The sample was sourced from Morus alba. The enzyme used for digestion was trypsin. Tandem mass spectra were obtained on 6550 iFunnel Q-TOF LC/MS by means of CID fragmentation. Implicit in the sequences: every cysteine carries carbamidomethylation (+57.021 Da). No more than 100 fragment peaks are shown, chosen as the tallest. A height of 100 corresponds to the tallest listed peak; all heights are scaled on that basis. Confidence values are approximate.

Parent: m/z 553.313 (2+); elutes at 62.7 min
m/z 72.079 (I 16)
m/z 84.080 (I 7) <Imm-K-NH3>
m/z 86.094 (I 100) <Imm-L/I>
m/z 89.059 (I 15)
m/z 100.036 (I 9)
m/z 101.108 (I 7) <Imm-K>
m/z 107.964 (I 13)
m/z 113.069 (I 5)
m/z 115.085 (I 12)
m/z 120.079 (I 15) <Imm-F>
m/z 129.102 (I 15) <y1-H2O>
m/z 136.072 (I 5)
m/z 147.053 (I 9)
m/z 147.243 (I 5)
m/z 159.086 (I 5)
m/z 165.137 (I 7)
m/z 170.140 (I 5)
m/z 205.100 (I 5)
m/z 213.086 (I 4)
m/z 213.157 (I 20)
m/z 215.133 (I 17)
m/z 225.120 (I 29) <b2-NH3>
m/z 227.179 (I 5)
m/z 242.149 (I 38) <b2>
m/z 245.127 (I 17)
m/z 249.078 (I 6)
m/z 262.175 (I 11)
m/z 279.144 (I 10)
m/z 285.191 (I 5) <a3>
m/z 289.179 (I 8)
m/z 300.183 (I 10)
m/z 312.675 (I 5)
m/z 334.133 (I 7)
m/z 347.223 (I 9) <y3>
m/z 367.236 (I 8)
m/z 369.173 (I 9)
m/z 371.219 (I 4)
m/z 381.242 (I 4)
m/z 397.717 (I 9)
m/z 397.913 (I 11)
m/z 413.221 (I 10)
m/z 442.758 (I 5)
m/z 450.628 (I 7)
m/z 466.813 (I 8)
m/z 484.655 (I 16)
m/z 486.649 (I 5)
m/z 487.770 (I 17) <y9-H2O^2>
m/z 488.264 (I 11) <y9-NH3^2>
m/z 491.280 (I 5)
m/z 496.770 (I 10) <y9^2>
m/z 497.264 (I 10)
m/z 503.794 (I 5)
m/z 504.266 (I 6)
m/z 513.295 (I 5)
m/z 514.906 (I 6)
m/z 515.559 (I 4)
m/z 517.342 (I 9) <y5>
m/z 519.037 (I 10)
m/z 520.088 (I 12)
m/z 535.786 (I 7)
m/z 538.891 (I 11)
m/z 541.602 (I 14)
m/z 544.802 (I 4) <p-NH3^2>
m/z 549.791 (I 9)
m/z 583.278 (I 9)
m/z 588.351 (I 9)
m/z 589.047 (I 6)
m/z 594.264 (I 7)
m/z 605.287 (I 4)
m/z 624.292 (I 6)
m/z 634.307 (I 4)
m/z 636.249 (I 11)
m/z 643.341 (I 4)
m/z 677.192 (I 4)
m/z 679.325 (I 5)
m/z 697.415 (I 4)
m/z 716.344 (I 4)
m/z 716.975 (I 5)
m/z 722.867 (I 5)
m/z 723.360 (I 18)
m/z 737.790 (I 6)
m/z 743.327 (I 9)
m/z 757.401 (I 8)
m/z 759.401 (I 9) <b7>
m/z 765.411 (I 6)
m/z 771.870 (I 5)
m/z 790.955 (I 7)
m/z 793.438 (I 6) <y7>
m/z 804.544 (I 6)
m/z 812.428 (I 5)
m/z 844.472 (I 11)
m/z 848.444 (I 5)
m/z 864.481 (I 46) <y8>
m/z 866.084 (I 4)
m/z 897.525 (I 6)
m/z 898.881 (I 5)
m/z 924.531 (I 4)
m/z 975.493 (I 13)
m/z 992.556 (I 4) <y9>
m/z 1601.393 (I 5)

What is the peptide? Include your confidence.
IQAFEGISIK
Chance of being right: 90%
Alternatives: -

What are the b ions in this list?
b2 and b7.

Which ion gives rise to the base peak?
The peak at m/z 86.094 is the ion Imm-L/I, which here means the immonium ion of leucine or isoleucine.

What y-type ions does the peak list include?
y3, y5, y7, y8 and y9.